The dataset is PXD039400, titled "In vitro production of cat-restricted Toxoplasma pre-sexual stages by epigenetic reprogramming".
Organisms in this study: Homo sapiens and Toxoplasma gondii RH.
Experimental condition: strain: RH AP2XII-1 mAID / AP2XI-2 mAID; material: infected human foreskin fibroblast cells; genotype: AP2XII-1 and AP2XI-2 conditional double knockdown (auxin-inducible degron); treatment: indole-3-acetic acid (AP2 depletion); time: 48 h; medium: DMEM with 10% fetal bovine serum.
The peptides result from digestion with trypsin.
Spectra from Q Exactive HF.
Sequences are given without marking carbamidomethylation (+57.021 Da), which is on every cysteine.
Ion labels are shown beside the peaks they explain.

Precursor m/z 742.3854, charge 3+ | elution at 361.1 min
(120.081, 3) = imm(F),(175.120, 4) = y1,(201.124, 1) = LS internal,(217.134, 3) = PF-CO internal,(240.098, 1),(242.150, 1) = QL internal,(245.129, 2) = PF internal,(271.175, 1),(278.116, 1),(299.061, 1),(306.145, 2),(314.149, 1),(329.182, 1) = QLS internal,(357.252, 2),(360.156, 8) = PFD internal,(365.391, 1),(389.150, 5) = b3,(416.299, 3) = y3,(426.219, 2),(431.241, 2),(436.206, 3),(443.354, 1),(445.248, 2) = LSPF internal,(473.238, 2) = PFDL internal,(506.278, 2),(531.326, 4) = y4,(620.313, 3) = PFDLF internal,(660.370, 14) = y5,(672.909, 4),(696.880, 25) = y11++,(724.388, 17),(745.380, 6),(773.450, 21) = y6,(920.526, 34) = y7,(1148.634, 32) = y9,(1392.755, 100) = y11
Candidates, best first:
  MEQLSPFPFDLFIEDLKR, probability 0.99
PTMs: none
Theoretical neutral mass: 2224.1238 Da
Precursor mass error: +4.7 ppm
Intensity explained: 85%
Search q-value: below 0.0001
Species: Toxoplasma gondii
Observed mass: 2224.134 Da